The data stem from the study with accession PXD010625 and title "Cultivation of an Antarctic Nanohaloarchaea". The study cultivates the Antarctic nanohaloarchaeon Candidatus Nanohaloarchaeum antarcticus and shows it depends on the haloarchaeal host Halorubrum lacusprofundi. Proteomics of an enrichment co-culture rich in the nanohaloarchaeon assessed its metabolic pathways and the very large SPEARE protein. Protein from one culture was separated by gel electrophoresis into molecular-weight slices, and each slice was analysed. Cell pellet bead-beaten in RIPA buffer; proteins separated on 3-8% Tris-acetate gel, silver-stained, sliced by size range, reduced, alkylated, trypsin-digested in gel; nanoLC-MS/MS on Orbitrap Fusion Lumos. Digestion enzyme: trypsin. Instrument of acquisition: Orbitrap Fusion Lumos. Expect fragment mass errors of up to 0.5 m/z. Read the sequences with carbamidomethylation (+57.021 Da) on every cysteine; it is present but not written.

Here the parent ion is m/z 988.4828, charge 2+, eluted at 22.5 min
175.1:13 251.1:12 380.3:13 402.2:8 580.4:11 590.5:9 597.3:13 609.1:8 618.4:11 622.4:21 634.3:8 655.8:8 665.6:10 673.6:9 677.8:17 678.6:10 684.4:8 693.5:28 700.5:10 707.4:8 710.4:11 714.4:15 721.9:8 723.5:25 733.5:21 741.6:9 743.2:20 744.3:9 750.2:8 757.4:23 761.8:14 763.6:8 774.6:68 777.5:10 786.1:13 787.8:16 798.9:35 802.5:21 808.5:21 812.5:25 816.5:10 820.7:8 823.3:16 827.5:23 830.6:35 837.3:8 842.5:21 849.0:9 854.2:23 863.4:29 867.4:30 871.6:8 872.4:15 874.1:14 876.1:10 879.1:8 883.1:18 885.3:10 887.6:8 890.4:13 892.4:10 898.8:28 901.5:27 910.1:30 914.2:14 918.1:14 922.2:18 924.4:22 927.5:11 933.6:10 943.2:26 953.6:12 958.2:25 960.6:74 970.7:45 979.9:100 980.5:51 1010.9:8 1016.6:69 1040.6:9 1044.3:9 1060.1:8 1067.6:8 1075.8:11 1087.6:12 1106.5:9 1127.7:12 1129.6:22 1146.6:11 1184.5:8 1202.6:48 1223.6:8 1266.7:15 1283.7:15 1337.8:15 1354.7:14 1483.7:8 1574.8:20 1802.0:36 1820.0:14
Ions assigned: 175.1 is y1, 402.2 is y3, 673.6 is y6, 774.6 is y7, 960.6 is y9, 1146.6 is y11, 1283.7 is y12, 1354.7 is y13, 1483.7 is y14, 798.9 is y15 2+, 251.1 is b2, 380.3 is b3, 622.4 is b5, 693.5 is b6, 830.6 is b7, 901.5 is b8, 1016.6 is b9, 1087.6 is b10, 1202.6 is b11, 1574.8 is b15, 1802.0 is b17, 757.4 is y7-NH3, 871.6 is y8-H2O, 1129.6 is y11-NH3, 1266.7 is y12-NH3, 812.5 is b7-H2O, 802.5 is a7, 979.9 is parent-H2O 2+
Putative peptide: LHELEAHADADTAAEARR (very high)
PTMs: none | Monoisotopic mass: 1974.9508 Da | Error: +0.1 ppm | Bonds covered: 13 of 17 | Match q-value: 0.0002 | Observed mass: 1974.951 Da